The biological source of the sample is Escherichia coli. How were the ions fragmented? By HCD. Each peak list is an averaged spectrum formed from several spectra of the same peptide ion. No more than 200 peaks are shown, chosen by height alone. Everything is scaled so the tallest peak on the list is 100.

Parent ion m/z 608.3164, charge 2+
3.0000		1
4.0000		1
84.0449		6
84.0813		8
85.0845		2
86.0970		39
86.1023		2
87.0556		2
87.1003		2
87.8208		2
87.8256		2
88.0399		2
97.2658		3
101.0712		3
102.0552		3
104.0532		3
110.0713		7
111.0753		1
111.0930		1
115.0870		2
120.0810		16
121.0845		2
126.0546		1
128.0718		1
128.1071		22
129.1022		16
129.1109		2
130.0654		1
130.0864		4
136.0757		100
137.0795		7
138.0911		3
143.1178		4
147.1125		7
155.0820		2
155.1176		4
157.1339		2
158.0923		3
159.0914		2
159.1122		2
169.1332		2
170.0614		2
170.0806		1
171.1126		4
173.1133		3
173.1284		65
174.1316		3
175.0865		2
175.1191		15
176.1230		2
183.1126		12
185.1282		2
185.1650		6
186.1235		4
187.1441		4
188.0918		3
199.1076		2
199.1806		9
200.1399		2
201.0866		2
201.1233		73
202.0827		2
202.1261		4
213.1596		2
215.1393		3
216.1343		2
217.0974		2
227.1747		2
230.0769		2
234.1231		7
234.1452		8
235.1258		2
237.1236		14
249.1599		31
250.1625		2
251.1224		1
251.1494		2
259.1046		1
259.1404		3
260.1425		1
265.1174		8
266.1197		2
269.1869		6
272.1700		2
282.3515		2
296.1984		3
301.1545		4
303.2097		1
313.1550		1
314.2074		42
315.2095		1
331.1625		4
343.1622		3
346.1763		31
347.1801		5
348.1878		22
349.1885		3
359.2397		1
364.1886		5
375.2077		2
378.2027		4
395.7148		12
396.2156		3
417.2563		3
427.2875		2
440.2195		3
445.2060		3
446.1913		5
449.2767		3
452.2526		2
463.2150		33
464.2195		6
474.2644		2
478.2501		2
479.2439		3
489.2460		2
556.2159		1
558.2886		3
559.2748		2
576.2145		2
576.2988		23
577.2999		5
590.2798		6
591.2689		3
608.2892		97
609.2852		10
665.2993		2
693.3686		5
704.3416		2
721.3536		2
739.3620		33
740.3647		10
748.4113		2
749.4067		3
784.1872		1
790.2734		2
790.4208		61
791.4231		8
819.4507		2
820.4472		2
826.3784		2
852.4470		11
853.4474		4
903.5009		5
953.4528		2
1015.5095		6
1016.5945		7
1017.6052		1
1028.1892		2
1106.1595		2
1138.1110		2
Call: VTYLYLN(+0.98)NSK (95%)
Mods: deamidation on N7
Backbone bonds with an ion: 8 of 9
Species: Escherichia coli
Order not fixed by the main ion series: V1-T2
Annotation: imm Y (136.08); b2 (201.12); a2 (173.13); imm L/I (86.10); y4 (463.22); y6 (739.36); b3-H2O (346.18); y5 (576.30); y3 (348.19); y1-H2O (129.10); int TY-CO (237.12); b2-H2O (183.11); y7 (852.45); y6 M+1 (740.36); imm K-NH3 (84.08); y2 (234.15); int TY (265.12); y1 (147.11); imm Y M+1 (137.08); y8 (1015.51); y4 M+1 (464.22); y4-NH3 (446.19); b3-H2O M+1 (347.18); y5 M+1 (577.30); b3 (364.19); int TYL (378.20); y1-NH3 (130.09); b2 M+1 (202.13); y7 M+1 (853.45); y3-NH3 (331.16); int YLY (440.22); y4-H2O (445.21); int LN(+0.98)N (343.16); a2 M+1 (174.13); y5-H2O (558.29); y3 M+1 (349.19); int NS (202.08); y6-H2O (721.35); y2-H2O (216.13); y5-NH3 (559.27); imm N (87.06); imm L/I M+1 (87.10); int N(+0.98)N (230.08); int TY M+1 (266.12); imm K-NH3 M+1 (85.08)